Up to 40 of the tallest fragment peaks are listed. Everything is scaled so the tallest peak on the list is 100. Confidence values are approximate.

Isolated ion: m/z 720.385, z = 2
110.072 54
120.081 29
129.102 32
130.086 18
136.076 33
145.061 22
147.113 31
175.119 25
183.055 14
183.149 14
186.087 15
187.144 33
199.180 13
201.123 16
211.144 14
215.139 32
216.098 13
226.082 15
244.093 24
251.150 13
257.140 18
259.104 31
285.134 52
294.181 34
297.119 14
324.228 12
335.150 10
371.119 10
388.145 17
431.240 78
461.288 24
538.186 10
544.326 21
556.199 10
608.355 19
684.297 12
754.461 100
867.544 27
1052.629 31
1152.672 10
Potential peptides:
- SGNEGQLPLIHFK	secure, 99%
Mods: none
Theoretical neutral mass: 1438.7569 Da
Intensity explained: 78%
Backbone bonds with an ion: 9 of 12
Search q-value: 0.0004
Observed mass: 1438.755 Da
Interpreted peaks: {"Imm-H": 110.072, "Imm-F": 120.081, "y1-H2O": 129.102, "y1-NH3": 130.086, "b2": 145.061, "y1": 147.113, "int(LP-CO)": 183.149, "int(GQ)": 186.087, "int(LP)": 211.144, "int(NE-CO)": 216.098, "int(NE-H2O)": 226.082, "int(NE)": 244.093, "int(IH)": 251.150, "int(HF-CO)": 257.140, "b3": 259.104, "int(HF)": 285.134, "y2": 294.181, "int(LPL)": 324.228, "b4-NH3": 371.119, "b4": 388.145, "y3": 431.240, "int(PLIH)": 461.288, "y4": 544.326, "b6-NH3": 556.199, "int(PLIHF)": 608.355, "y6": 754.461, "y7": 867.544, "y9": 1052.629}

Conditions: Species listed for the study: Spodoptera frugiperda and Trichoplusia ni. Sample details: strain: Sf21; material: cells; extract: tryptic peptides, high pH reversed-phase prefractionated; method: MaxQuant Andromeda peak list, HCD FTMS. Proteins were subjected to digestion with trypsin. Processing: isotope clusters collapsed and converted to charge 1; other peaks left as measured.